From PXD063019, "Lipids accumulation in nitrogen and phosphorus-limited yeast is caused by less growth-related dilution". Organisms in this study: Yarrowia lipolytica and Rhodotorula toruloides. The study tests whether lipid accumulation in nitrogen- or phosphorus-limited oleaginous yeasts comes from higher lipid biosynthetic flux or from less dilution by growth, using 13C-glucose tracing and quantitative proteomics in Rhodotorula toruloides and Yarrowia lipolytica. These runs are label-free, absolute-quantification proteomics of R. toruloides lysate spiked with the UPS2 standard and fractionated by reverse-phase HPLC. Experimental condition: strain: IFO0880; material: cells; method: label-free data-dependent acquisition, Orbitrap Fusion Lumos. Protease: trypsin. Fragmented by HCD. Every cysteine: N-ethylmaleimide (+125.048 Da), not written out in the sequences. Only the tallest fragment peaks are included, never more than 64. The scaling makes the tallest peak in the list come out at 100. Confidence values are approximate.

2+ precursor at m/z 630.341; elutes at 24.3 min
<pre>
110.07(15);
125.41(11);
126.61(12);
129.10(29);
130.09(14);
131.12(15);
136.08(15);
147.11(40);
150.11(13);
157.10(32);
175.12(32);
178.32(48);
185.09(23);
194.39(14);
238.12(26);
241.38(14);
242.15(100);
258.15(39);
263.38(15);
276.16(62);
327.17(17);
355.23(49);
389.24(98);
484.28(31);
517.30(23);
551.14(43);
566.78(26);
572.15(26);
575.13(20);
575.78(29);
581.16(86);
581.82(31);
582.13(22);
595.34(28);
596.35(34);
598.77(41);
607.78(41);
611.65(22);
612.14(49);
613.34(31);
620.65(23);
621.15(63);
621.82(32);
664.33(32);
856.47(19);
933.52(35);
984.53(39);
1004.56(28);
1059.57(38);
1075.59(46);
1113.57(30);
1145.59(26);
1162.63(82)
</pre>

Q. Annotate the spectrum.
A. y1-18 129.10, y1-17 130.09, immonium Y 136.08, y1 147.11, a2 157.10, b2 185.09, b3-18 238.12, y2-18 258.15, y2 276.16, b4 327.17, y10(2+) 581.82, b6 596.35, precursor-17(2+) 621.82, y5 664.33, b8 856.47, y7 933.52, b9 984.53, y8 1004.56, y9 1075.59, b10 1113.57, y10-17 1145.59, y10 1162.63

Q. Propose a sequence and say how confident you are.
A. PSAALRPYQEK, 99%

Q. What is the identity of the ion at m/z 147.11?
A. At m/z 147.11: y1, corresponding to the last residue (K), charge 1+.

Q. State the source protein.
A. DNA 3'-5' helicase (FGENESH: predicted gene_2.356, A0A0K3CDU2, Rhodotorula toruloides), residues 486 to 496 (other genes whose proteins hold it: 3).

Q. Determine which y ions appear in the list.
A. y1, y2, y5, y7, y8, y9 and y10.